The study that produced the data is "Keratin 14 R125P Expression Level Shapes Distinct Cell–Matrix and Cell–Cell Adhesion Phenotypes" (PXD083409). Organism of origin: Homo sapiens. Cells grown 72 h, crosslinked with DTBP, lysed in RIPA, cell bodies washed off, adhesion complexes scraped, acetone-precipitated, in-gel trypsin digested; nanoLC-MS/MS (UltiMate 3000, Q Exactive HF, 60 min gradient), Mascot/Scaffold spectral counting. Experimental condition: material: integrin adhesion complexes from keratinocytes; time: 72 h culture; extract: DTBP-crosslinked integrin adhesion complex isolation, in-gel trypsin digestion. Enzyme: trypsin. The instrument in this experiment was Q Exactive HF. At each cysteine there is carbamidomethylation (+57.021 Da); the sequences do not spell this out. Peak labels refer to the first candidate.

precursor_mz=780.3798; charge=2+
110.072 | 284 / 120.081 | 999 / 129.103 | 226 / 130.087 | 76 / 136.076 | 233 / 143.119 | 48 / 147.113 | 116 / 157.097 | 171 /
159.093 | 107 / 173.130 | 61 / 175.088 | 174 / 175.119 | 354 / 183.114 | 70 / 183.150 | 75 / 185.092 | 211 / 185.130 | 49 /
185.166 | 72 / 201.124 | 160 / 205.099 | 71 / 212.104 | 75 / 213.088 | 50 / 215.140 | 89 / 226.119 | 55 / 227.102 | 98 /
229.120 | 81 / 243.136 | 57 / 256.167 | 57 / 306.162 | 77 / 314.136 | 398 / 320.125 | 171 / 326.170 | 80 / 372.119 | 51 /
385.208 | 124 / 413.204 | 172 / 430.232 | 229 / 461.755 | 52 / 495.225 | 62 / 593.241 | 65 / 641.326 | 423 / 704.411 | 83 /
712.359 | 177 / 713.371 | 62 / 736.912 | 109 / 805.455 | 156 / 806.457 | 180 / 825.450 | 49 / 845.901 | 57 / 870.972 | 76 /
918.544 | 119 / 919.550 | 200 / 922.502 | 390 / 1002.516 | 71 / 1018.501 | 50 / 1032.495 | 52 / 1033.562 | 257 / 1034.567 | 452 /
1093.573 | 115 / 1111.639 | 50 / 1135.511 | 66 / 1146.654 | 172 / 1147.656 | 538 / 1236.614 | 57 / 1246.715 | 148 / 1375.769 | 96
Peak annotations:
| m/z | ion |
|---|---|
| 147.113 | y1 +K |
| 430.232 | y4 +PAD |
| 641.326 | y6 +PN |
| 712.359 | y7 +A |
| 825.450 | y8 +L |
| 922.502 | y9 +P |
| 461.755 | y9²⁺ |
| 1093.573 | y11 +GN |
| 320.125 | b3 +DGF |
| 129.103 | y1-H2O |
| 130.087 | y1-NH3 |
| 413.204 | y4-NH3 |
| 495.225 | internal PNPAD |
| 120.081 | immonium F |
Leading candidate: DGFFGNPLAPNPADK
Confidence: very strong
Modified residues: none
Chemical formula: C71H102N18O22
Calculated monoisotopic mass: 1558.7416 Da
Error: +2.2 ppm
Explained intensity: 33%
From protein: Laminin subunit gamma-1 (LAMC1, P11047)
Position in protein: 866-880
Taxon: Homo sapiens
Precursor neutral mass: 1558.745 Da
Order taken from the database: D1-F3, G5-N6, P10-N11, P12-D14